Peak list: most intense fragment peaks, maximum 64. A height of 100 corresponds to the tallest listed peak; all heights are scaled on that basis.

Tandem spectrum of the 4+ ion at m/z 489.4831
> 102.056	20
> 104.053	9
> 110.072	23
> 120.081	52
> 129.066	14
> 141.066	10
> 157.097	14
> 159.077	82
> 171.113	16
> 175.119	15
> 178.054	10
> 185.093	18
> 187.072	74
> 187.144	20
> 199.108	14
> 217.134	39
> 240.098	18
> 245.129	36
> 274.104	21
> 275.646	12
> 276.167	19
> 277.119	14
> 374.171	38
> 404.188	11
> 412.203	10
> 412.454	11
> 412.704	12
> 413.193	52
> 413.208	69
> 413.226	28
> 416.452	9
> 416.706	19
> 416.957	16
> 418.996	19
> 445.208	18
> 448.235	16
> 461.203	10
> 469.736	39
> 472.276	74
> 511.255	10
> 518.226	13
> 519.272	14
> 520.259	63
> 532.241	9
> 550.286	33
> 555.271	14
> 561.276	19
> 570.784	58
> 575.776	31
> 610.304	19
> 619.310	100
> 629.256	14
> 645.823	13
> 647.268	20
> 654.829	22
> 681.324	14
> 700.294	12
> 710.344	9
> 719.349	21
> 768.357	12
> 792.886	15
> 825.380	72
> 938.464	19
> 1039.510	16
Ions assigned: y1 +R (175.119) | y2 +T (276.167) | y3 +H (413.226) | y4 +H (550.286) | y4^2 (275.646) | y5 +M (681.324) | y6 +S (768.357) | y7 +G (825.380) | y7^2 (413.193) | y8 +L (938.464) | y8^2 (469.736) | y9 +T (1039.510) | y9^2 (520.259) | y10^2 +T (570.784) | y11^2 +P (619.310) | y11^3 (413.208) | y12^2 +A (654.829) | y13^2 +E (719.349) | y14^2 +F (792.886) | y15^3 +P (561.276) | b2 +DA (187.072) | b3 +S (274.104) | b5 +PF (518.226) | b6 +E (647.268) | y7-18^2 (404.188) | y9-18^2 (511.255) | y11-18^2 (610.304) | y12-18^2 (645.823) | y13-18^2 (710.344) | b6-18 (629.256) | b7-18 (700.294) | a2 (159.077) | internal SP-28 (157.097) | internal LG (171.113) | internal SP (185.093) | internal PT (199.108) | internal PF-28 (217.134) | internal PF (245.129) | internal FE (277.119) | internal PFE (374.171) | internal PFEA (445.208) | internal SPFE (461.203) | imm. E (102.056) | imm. M (104.053) | imm. H (110.072) | imm. F (120.081)
Proposed peptide: DASPFEAPTTLGSMHHTR
ID confidence: confident
Mods: none; Theoretical neutral mass: 1953.9003 Da; From protein: Protein DBF4 homolog B (DBF4B, Q8NFT6); Position in protein: 260-277; Organism: Homo sapiens; Stretches of unproven order: D1-A2

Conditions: Sample species: Homo sapiens. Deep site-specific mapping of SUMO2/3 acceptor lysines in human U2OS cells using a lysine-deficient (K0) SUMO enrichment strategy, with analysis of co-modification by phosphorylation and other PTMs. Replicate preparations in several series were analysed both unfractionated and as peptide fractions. Recorded for this sample: strain: U2OS; material: cells; method: Q Exactive HF; fraction: F4. Enzyme: trypsin. How were the ions fragmented? By HCD.